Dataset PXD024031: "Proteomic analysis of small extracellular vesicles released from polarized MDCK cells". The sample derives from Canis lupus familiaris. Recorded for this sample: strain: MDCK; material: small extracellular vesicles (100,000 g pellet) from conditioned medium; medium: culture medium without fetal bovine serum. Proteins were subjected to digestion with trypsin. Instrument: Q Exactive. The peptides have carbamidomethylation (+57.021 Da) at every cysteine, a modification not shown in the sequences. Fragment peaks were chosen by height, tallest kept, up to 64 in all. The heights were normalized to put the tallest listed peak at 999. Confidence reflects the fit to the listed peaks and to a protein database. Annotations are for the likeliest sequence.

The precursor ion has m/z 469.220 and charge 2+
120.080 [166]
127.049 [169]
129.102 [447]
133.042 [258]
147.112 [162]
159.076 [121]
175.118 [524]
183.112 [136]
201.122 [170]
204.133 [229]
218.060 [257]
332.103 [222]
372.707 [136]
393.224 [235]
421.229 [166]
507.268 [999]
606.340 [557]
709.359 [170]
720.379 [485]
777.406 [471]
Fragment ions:
m/z 175.118: y1
m/z 393.224: y3
m/z 507.268: y4
m/z 606.340: y5
m/z 720.379: y6
m/z 777.406: y7
m/z 218.060: b2
m/z 332.103: b3
m/z 133.042: a1
m/z 120.080: immonium F
Proposed sequence: CGNVNFAR
Conf.: very high
Bonds covered: 6 of 7 | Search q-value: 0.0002 | Protein match: Zinc finger Ran-binding domain-containing protein 2 (ZRANB2, A0A8C0PPN3) | Position in protein: 20-27 | Stretches of unproven order: F6-A7